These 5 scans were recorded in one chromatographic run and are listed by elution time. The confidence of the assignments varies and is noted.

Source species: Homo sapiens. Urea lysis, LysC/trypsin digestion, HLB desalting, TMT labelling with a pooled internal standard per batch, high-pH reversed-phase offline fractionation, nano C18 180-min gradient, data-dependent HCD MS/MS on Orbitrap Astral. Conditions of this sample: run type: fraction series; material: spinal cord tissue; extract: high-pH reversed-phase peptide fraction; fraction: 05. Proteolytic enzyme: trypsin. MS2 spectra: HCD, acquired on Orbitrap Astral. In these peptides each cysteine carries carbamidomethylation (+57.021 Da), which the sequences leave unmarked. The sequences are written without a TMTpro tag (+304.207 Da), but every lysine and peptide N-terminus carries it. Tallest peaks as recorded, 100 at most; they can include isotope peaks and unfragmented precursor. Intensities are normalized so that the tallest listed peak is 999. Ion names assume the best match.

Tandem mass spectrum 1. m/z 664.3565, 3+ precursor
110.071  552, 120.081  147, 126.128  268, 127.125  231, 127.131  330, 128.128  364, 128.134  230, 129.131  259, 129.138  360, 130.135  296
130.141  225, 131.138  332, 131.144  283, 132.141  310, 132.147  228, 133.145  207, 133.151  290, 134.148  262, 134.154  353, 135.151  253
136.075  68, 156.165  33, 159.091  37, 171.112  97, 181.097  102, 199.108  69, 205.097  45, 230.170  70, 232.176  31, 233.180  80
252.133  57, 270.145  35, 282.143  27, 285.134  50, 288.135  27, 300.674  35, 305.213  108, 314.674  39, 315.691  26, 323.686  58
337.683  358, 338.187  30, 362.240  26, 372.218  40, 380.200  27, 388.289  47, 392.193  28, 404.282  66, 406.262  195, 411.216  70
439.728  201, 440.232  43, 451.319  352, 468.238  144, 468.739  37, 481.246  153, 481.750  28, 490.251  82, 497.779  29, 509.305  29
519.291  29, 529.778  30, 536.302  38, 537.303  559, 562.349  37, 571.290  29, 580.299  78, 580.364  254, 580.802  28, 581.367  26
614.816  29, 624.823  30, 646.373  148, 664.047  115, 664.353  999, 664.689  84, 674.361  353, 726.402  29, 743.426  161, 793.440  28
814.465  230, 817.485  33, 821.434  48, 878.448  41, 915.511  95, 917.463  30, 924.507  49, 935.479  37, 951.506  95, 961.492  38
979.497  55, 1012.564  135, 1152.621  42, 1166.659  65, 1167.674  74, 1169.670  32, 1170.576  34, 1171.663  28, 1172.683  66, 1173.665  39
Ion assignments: imm. H 110.07, imm. F 120.08, tag reporter 126.13, tag reporter 127.13, tag reporter 127.13, tag reporter 128.13, tag reporter 128.13, tag reporter 129.13, tag reporter 129.14, tag reporter 130.14, tag reporter 130.14, tag reporter 131.14, tag reporter 131.14, tag reporter 132.14, tag reporter 132.15, tag reporter 133.15, tag reporter 133.15, tag reporter 134.15, tag reporter 134.15, tag reporter 135.15, imm. Y 136.08, int(TP-CO) 171.11, int(TP-H2O) 181.10, int(TP) 199.11, int(FG) 205.10, int(PTA-H2O) 252.13, int(PTA) 270.15, int(HF) 285.13, tag ion 305.21, b3(2+) 337.68, b3(2+) M+1 338.19, y3(2+) 372.22, b1 406.26, b4(2+) 411.22, b5(2+) 439.73, b5(2+) M+1 440.23, y1 451.32, b6-H2O(2+) 481.25, b6-H2O(2+) M+1 481.75, b6(2+) 490.25, y6-H2O(2+) 497.78, a2 509.31, b2-H2O 519.29, b7-H2O(2+) 529.78, b2 537.30, y2-H2O 562.35, b8-H2O(2+) 580.30, y2 580.36, b8-H2O(2+) M+1 580.80, y2 M+1 581.37, b9(2+) 624.82, a3 646.37, prec(3+) 664.35, prec(3+) M+1 664.69, b3 674.36, y3-NH3 726.40, y3 743.43, a4 793.44, y4 814.47, b4 821.43, b5 878.45, y5 915.51, a6 951.51, b6-H2O 961.49, b6 979.50, y6 1012.56, y8-H2O 1152.62
Sequences that fit: {"TMHFGTPTAYEK": 0.99}
PTMs: only the fixed ones; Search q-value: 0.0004

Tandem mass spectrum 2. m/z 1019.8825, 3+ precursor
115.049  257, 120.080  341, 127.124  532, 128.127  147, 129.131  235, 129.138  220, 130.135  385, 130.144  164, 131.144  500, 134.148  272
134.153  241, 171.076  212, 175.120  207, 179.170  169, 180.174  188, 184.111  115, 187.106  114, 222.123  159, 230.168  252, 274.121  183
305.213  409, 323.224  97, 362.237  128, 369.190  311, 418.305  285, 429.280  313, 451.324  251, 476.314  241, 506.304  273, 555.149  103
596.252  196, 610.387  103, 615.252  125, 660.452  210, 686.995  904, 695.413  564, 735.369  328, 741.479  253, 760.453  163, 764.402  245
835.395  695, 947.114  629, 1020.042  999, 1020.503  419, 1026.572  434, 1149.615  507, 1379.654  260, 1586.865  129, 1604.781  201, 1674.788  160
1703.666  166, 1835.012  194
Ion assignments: -
Sequences that fit: no reliable match

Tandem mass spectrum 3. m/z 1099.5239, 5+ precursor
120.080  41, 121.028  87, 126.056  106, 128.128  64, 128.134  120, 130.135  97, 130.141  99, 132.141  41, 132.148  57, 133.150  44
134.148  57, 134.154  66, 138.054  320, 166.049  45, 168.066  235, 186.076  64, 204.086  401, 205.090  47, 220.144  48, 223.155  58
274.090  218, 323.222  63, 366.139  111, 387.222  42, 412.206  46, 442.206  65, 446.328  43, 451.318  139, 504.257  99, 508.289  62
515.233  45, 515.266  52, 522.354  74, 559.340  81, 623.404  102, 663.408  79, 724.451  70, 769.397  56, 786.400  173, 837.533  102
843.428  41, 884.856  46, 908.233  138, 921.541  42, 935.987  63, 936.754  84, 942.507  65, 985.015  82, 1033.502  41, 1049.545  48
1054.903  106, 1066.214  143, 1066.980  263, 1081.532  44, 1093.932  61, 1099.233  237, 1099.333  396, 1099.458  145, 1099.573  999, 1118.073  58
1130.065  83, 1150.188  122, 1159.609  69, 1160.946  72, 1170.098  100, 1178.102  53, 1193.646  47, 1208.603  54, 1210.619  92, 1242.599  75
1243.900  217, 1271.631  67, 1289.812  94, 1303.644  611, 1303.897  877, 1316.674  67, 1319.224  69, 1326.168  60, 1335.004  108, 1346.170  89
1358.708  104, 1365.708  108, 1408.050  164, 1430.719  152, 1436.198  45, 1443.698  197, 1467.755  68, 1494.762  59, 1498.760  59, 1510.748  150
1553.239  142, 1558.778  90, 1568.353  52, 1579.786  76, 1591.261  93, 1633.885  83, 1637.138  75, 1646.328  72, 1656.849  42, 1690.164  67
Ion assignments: -
Sequences that fit: no reliable match

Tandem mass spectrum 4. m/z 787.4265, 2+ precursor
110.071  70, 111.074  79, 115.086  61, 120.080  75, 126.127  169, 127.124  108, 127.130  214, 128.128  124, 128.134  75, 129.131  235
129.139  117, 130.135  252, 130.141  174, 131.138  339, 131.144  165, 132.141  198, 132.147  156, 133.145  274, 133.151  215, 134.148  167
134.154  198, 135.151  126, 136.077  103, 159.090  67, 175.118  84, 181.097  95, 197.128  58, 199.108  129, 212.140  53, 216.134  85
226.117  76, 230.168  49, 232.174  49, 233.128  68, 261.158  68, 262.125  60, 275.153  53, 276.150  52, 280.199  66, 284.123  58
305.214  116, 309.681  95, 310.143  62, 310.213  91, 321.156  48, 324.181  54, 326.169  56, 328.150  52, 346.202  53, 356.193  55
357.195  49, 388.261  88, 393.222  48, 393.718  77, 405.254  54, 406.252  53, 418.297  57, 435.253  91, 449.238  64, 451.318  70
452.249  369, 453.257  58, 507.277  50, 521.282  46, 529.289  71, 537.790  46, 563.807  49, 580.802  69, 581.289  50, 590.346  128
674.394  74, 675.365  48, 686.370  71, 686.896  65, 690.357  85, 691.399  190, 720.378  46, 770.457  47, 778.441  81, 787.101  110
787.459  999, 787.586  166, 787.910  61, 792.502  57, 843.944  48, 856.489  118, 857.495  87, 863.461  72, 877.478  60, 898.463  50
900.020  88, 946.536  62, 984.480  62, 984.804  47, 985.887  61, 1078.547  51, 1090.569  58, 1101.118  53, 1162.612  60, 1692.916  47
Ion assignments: -
Sequences that fit: no peptide assigned

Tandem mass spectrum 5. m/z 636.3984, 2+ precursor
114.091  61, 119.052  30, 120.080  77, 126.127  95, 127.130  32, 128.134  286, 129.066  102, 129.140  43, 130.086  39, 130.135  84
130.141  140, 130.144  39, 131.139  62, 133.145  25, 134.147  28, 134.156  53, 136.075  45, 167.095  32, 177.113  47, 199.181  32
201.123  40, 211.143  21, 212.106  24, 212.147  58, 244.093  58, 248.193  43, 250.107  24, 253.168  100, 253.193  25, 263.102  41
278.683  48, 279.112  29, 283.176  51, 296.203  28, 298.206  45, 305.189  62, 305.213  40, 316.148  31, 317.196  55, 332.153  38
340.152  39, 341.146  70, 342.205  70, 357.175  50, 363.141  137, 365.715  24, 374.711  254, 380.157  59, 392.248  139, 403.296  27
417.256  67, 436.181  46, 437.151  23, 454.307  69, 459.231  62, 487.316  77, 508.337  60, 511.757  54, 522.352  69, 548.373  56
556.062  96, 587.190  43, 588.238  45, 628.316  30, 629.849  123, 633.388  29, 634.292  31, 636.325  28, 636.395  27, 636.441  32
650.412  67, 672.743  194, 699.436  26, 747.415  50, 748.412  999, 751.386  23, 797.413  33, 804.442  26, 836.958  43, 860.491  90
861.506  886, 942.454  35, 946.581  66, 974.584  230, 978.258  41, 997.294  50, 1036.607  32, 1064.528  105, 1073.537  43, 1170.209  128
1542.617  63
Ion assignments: -
Sequences that fit: no reliable match